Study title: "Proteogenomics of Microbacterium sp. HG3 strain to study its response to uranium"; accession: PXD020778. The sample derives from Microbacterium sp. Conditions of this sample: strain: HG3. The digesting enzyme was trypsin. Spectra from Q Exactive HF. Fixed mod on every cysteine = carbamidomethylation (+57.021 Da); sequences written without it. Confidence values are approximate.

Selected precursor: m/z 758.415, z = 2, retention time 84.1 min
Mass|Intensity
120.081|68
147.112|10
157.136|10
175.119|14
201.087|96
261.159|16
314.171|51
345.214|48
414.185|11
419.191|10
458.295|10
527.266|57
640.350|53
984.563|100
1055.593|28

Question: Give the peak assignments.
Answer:
F immonium 120.081
y1 147.112
b2 201.087
int LF 261.159
b3 314.171
y3 345.214
y4 458.295
int PGMQI 527.266
int PGMQII 640.350
y9 984.563
y10 1055.593

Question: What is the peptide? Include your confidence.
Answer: AELFAPGMQIIPTK
Confidence: firm

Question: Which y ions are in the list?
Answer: y1, y3, y4, y9 and y10.

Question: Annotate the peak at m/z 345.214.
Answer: The peak at m/z 345.214 is the ion y3, which here means the last 3 residues (PTK), charge 1+.